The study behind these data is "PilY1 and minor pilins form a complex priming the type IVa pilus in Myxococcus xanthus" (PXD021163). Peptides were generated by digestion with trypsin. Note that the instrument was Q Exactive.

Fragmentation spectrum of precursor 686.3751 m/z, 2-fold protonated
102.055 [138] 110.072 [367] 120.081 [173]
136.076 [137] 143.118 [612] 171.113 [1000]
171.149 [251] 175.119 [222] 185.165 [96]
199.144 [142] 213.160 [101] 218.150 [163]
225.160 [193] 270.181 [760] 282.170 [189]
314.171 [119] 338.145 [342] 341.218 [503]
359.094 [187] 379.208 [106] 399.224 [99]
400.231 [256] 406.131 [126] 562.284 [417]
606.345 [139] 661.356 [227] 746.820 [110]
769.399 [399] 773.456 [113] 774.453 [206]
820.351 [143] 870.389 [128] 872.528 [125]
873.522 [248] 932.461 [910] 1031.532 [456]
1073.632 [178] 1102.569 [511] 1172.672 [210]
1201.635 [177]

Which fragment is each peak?
120.08	immonium F
136.08	immonium Y
143.12	a2+
171.11	b2+
171.15	int(VV-CO)
175.12	y1+
199.14	int(VV)
270.18	b3+
341.22	b4+
379.21	y3+
769.40	y6+
932.46	y7+
1031.53	y8+
1102.57	y9+
1201.64	y10+

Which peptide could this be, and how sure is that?
  AVVAVYYNIGFR | very high

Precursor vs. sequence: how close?
Expected m/z 686.3746; deviation +0.7 ppm.

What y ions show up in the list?
y1, y3, y6, y7, y8, y9 and y10.

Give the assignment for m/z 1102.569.
It is y9+ at m/z 1102.569: the last 9 residues (AVYYNIGFR), charge 1+.

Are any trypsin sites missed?
None present.